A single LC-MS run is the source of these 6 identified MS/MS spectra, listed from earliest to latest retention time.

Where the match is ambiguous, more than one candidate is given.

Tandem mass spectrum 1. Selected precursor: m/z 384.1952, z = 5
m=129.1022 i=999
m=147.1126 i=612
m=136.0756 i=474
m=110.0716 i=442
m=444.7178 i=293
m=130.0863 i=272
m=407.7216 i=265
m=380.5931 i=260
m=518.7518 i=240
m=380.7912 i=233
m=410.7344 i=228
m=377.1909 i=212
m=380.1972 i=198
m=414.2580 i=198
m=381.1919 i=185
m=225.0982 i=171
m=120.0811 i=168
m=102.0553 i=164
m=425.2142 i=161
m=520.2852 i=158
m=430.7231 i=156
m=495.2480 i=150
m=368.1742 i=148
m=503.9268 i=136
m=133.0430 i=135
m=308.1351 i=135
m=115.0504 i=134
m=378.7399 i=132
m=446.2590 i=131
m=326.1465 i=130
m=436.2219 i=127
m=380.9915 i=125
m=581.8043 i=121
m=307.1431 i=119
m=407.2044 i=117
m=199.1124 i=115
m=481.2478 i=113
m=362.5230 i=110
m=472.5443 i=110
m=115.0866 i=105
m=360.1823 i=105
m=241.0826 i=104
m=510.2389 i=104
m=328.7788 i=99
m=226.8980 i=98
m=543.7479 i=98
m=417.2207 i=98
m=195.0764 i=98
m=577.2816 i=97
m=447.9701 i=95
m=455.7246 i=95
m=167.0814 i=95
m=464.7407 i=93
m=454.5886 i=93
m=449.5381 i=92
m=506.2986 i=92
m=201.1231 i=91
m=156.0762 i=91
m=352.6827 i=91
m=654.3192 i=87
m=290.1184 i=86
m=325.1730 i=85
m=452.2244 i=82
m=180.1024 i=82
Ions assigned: [(147.1126, "y1"), (307.1431, "y2"), (407.7216, "y6^2+"), (464.7407, "y7^2+"), (380.1972, "b6^2+"), (444.7178, "b7^2+"), (495.2480, "b8^2+"), (503.9268, "b12^3+"), (129.1022, "y1-18"), (130.0863, "y1-17"), (290.1184, "y2-17"), (543.7479, "b9-17^2+"), (407.2044, "a3"), (380.5931, "parent-18^5+"), (380.7912, "parent-17^5+"), (102.0553, "imm(E)"), (110.0716, "imm(H)"), (133.0430, "imm(C(cam))"), (136.0756, "imm(Y)"), (380.9915, "parent-17^5+ iso1"), (381.1919, "parent-17^5+ iso2")]
Putative peptide: YN[Deamidated]RRPAETNLRHTC[Carbamidomethyl]K [0.90]
PTMs: deamidation on N2 and carbamidomethylation on C14 | Elemental formula: C79H129N29O25S | Precursor error: -2.0 ppm

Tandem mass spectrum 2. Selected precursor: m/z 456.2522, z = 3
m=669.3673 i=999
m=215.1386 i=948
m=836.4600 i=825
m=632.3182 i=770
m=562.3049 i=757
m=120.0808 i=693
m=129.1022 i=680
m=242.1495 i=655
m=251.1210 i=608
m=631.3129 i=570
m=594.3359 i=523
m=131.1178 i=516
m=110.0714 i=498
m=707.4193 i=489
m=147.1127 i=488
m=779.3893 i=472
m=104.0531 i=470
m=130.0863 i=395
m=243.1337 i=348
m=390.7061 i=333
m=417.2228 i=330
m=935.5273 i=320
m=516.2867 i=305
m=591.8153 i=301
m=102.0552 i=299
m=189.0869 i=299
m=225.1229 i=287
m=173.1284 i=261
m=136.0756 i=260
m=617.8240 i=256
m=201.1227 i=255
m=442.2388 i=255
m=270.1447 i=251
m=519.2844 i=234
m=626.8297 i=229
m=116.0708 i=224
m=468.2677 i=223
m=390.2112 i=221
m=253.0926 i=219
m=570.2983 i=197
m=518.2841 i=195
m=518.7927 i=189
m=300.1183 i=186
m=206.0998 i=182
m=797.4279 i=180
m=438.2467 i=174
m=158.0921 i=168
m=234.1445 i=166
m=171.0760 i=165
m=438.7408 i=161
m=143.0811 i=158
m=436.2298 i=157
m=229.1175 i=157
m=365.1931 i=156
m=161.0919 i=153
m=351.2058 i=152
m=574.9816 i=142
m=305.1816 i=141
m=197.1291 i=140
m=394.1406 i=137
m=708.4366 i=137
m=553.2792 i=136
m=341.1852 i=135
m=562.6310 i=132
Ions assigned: [(147.1127, "y1"), (594.3359, "y4"), (707.4193, "y5"), (836.4600, "y6"), (935.5273, "y7"), (468.2677, "y7^2+"), (518.7927, "y8^2+"), (562.3049, "y9^2+"), (626.8297, "y10^2+"), (243.1337, "b2"), (129.1022, "y1-18"), (130.0863, "y1-17"), (617.8240, "y10-18^2+"), (225.1229, "b2-18"), (215.1386, "a2"), (102.0552, "imm(E)"), (136.0756, "imm(Y)")]
Putative peptide: LESTVEIYRQK picked at isotope +1 [0.99]
PTMs: none | Elemental formula: C60H100N16O20

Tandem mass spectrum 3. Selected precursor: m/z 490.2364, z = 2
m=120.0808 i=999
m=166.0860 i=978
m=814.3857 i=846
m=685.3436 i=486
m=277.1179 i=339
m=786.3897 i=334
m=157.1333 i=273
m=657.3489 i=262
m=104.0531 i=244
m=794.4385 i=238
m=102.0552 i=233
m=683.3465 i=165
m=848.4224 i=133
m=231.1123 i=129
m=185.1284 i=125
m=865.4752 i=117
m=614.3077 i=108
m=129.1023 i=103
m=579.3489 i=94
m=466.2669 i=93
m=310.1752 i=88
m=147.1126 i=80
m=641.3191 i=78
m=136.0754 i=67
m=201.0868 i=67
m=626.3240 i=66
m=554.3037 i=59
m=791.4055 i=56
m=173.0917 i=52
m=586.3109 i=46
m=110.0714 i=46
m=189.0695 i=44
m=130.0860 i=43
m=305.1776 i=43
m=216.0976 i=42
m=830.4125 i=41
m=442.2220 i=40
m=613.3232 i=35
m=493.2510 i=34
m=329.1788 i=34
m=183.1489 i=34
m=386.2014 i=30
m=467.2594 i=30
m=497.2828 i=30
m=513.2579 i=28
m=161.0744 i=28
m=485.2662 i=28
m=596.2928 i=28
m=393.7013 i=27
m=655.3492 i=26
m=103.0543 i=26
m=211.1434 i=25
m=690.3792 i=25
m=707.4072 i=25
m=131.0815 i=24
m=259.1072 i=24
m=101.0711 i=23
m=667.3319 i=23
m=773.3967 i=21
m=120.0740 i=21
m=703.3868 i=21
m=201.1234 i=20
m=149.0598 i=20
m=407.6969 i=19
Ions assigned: [(166.0860, "y1"), (791.4055, "y7"), (848.4224, "y8"), (189.0695, "b2"), (442.2220, "b4"), (513.2579, "b5"), (614.3077, "b6"), (685.3436, "b7"), (814.3857, "b8"), (407.6969, "b8^2+"), (277.1179, "y2-18"), (773.3967, "y7-18"), (830.4125, "y8-18"), (596.2928, "b6-18"), (667.3319, "b7-18"), (161.0744, "a2"), (485.2662, "a5"), (586.3109, "a6"), (657.3489, "a7"), (786.3897, "a8"), (173.0917, "AT internal"), (201.0868, "AE internal"), (497.2828, "PRATA internal"), (626.3240, "PRATAE internal"), (102.0552, "imm(E)"), (104.0531, "imm(M)"), (120.0808, "imm(F)")]
Putative peptide: MGPRATAEF [0.99]
PTMs: none | Elemental formula: C42H66N12O13S | Precursor error: -1.1 ppm

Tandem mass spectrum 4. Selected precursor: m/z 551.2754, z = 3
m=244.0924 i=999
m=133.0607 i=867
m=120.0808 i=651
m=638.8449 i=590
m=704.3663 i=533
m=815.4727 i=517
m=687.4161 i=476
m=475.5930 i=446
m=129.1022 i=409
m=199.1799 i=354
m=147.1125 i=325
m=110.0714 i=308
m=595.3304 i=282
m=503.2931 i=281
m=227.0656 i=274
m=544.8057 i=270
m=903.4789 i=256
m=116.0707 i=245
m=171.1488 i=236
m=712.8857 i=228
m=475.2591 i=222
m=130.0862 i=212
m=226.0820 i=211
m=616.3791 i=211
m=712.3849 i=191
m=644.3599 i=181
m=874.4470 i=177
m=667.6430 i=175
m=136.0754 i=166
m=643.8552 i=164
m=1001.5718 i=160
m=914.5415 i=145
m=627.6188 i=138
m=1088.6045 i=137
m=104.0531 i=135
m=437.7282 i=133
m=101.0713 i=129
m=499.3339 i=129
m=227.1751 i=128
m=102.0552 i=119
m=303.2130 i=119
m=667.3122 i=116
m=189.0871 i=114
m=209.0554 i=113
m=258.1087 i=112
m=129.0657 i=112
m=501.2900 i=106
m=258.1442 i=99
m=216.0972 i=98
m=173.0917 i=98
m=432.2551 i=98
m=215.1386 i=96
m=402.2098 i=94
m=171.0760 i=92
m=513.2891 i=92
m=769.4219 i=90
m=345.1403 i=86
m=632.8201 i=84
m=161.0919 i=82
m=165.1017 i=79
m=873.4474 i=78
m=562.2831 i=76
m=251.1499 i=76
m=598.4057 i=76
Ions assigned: [(147.1125, "y1"), (303.2130, "y2"), (432.2551, "y3"), (503.2931, "y4"), (616.3791, "y5"), (687.4161, "y6"), (815.4727, "y7"), (914.5415, "y8"), (1001.5718, "y9"), (501.2900, "y9^2+"), (1088.6045, "y10"), (544.8057, "y10^2+"), (595.3304, "y11^2+"), (638.8449, "y12^2+"), (704.3663, "y13^2+"), (244.0924, "b2"), (129.1022, "y1-18"), (130.0862, "y1-17"), (226.0820, "b2-18"), (227.0656, "b2-17"), (216.0972, "a2"), (161.0919, "ST-28 internal"), (171.0760, "ST-18 internal"), (189.0871, "ST internal"), (101.0713, "imm(Q)"), (102.0552, "imm(E)"), (104.0531, "imm(M)")]
Putative peptide: DQMSTSSVQALAERK picked at isotope +1 [0.99]
PTMs: none | Elemental formula: C66H115N21O26S

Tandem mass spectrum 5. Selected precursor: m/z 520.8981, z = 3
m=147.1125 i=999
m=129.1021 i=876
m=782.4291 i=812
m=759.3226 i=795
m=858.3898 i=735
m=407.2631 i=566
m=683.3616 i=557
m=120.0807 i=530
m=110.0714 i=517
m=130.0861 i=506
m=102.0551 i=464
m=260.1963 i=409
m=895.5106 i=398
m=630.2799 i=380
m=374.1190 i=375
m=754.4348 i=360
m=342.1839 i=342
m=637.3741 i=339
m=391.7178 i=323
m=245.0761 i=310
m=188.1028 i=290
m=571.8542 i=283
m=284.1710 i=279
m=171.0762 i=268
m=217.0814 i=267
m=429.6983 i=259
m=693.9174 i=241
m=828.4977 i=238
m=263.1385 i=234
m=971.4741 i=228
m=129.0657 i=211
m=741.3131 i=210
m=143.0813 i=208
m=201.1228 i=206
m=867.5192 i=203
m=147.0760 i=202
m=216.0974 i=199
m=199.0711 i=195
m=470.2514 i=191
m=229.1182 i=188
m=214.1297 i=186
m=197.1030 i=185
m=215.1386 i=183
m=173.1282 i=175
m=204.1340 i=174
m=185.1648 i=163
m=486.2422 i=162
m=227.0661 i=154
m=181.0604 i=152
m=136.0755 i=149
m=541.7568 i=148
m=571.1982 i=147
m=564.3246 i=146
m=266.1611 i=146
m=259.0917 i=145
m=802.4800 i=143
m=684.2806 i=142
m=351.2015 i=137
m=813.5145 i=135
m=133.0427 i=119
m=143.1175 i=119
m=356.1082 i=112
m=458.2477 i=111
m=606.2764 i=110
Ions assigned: [(147.1125, "y1"), (284.1710, "y2"), (470.2514, "y3"), (630.2799, "y4"), (759.3226, "y5"), (858.3898, "y6"), (429.6983, "y6^2+"), (971.4741, "y7"), (486.2422, "y7^2+"), (216.0974, "b2"), (129.1021, "y1-18"), (130.0861, "y1-17"), (266.1611, "y2-18"), (741.3131, "y5-18"), (541.7568, "y8-18^2+"), (606.2764, "y9-18^2+"), (199.0711, "b2-17"), (571.1982, "b5-18"), (684.2806, "b6-18"), (188.1028, "a2"), (356.1082, "DEE-18 internal"), (374.1190, "DEE internal"), (102.0551, "imm(E)"), (110.0714, "imm(H)"), (133.0427, "imm(C(cam))")]
Putative peptide: NTDEEIVEC[Carbamidomethyl]WHK picked at isotope +1 [0.99]
PTMs: carbamidomethylation on C9 | Elemental formula: C66H98N18O24S

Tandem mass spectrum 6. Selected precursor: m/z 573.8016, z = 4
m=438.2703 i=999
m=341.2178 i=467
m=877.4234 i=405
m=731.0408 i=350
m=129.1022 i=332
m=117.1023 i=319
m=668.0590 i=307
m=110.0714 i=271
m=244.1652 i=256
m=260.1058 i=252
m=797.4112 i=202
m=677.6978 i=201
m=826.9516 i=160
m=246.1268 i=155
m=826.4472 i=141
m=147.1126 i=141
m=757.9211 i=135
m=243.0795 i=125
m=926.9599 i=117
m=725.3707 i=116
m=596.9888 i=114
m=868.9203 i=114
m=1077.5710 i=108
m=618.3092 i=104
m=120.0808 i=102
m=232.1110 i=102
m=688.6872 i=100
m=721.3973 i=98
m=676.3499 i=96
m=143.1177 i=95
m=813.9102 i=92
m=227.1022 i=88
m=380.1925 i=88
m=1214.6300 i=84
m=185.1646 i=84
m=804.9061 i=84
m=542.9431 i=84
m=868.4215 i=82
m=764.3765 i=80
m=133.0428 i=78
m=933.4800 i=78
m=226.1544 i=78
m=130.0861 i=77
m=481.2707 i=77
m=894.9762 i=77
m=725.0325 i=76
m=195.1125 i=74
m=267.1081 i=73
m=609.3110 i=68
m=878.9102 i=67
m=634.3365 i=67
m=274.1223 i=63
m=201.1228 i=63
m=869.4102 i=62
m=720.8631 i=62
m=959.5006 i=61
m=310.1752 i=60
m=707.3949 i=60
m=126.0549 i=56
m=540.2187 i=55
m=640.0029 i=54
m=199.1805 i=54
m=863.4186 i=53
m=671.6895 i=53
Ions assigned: [(147.1126, "y1"), (244.1652, "y2"), (341.2178, "y3"), (438.2703, "y4"), (707.3949, "y12^2+"), (757.9211, "y13^2+"), (826.4472, "y14^2+"), (894.9762, "y15^2+"), (596.9888, "y15^3+"), (959.5006, "y16^2+"), (640.0029, "y16^3+"), (677.6978, "y17^3+"), (731.0408, "y18^3+"), (260.1058, "b2"), (720.8631, "b11^2+"), (813.9102, "b13^2+"), (542.9431, "b13^3+"), (926.9599, "b15^2+"), (618.3092, "b15^3+"), (129.1022, "y1-18"), (130.0861, "y1-17"), (226.1544, "y2-18"), (804.9061, "b13-18^2+"), (232.1110, "a2"), (195.1125, "PP internal"), (227.1022, "PE internal"), (246.1268, "C[Carbamidomethyl]I-28 internal"), (267.1081, "EH internal"), (274.1223, "C[Carbamidomethyl]I internal"), (380.1925, "IEH internal"), (540.2187, "C[Carbamidomethyl]IEH internal"), (110.0714, "imm(H)"), (120.0808, "imm(F)"), (133.0428, "imm(C(cam))"), (826.9516, "y14^2+ iso1")]
Putative peptide: VC[Carbamidomethyl]IEHHTFFRLVSPEPPPK picked at isotope +2 [0.99]
PTMs: carbamidomethylation on C2 | Elemental formula: C106H160N28O27S

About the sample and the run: The biological source of the sample is Homo sapiens. Recorded for this sample: material: brain; extract: sarkosyl-insoluble fraction; method: label-free LC-MS/MS, Q Exactive Plus. Proteolysis: trypsin. Tandem mass spectra were obtained by HCD.